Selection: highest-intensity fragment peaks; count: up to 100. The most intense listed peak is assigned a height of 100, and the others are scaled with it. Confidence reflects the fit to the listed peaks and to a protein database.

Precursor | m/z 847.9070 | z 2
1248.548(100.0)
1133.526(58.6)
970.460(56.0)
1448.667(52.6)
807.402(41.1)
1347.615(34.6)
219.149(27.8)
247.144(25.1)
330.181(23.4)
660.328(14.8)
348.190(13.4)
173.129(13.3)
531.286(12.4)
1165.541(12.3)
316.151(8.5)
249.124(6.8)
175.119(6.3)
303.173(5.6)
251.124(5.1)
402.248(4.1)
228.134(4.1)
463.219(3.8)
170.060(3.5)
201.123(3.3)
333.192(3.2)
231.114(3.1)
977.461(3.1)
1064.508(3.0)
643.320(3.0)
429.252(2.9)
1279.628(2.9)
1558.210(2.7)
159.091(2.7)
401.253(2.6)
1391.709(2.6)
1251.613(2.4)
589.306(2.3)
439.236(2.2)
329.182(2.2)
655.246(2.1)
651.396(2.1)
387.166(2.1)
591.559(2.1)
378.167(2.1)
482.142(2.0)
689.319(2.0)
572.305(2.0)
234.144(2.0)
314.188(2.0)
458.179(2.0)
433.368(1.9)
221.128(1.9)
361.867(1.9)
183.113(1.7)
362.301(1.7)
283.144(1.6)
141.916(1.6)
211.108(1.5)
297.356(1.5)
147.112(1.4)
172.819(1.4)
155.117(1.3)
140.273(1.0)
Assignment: VFTVDYYFEEVQR (99%)
Mods: none; Chemical formula: C80H111N17O24; Monoisotopic mass: 1693.7988 Da; Bond coverage: 11 of 12; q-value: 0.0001; From protein: Copine-7 (CPNE7, Q9UBL6); Protein positions: 76-88; Protein's organism: Homo sapiens
Assignments: 173.129 is int(TV-CO), 175.119 is y1, 183.113 is int(TV-H2O), 201.123 is int(TV), 219.149 is a2, 221.128 is int(FT-CO), 228.134 is int(VQ), 231.114 is int(FT-H2O), 247.144 is b2, 249.124 is int(FT), 303.173 is y2, 316.151 is int(TVD), 330.181 is b3-H2O, 348.190 is b3, 378.167 is int(VDY), 402.248 is y3, 429.252 is b4-H2O, 463.219 is int(FTVD), 531.286 is y4, 660.328 is y5, 807.402 is y6, 970.460 is y7, 1133.526 is y8, 1248.548 is y9, 1347.615 is y10, 1448.667 is y11

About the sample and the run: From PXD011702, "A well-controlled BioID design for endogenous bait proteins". This one is from Homo sapiens. Sample details: strain: HCT116; material: cells; treatment: doxorubicin and biotin; dose: doxorubicin 1 µM; biotin 50 µM; time: 24 h; medium: McCoy's 5A with dialyzed FBS; extract: streptavidin enrichment of biotinylated proteins. Protein cleavage by trypsin. Acquired on Q Exactive. Fragments with a clear isotope pattern were recalculated as singly charged ions.